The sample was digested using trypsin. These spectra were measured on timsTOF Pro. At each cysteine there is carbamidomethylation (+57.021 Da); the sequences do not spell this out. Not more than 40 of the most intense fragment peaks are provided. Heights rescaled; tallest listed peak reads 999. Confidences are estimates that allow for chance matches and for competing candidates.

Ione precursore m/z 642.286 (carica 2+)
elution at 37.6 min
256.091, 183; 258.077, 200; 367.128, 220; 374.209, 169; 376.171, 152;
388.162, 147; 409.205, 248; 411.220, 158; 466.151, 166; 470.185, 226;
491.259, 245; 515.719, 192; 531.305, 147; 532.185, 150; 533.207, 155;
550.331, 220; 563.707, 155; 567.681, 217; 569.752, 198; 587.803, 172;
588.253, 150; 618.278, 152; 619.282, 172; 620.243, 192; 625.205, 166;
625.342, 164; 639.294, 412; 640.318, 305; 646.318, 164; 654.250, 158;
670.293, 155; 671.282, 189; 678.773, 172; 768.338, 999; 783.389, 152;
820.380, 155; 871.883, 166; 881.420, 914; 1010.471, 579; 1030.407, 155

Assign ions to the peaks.
409.21 y3 | 639.29 y5 | 768.34 y6 | 881.42 y7 | 1010.47 y8 | 256.09 b3-H2O

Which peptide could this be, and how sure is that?
DGTELEETFDK [secure]

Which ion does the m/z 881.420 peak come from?
The peak at m/z 881.420 is the ion y7, which here means the last 7 residues (LEETFDK), charge 1+.

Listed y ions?
y3, y5, y6, y7 and y8.

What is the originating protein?
C3/C5 convertase (cfb, A0A8C7RYX2, Oncorhynchus mykiss), residues 449 to 459 (other genes whose proteins hold it: 3).